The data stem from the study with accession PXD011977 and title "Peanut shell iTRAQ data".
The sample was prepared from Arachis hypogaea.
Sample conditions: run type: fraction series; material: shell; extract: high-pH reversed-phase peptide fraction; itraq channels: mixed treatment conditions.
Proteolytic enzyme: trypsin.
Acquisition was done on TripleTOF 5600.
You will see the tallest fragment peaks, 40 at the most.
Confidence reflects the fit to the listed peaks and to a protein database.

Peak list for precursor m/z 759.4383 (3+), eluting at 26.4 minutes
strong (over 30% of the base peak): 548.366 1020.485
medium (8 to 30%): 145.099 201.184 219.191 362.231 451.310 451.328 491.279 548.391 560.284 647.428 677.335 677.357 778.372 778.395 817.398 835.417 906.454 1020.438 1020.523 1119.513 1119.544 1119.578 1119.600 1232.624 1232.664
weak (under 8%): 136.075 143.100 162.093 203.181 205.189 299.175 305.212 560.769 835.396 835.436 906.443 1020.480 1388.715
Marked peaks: 548.366 (y2), 1020.485 (b8), 677.335 (b4), 491.279 (b2), 647.428 (y3), 451.310 (y1), 1119.544 (b9), 778.395 (b5), 817.398 (b6-18), 362.231 (b1), 835.417 (b6), 1232.624 (b10), 305.212 (intact tag), 1388.715 (b12), 906.443 (b7)
Proposed peptide: (itraq8)-GEGETGANVLVGIQVPK(itraq8)
Certainty: 99%
Modified residues: an iTRAQ 8-plex tag on the N-terminus and an iTRAQ 8-plex tag on K17 | Share of listed intensity explained: 53% | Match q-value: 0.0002 | Source protein: Threonine dehydratase (Ahy_A02g005563, A0A445E735) | Residues: 586-602 | Taxon: Arachis hypogaea | Measured neutral mass: 2275.293 Da | Order not fixed by the main ion series: G3-E4, V11-G12, I13-Q14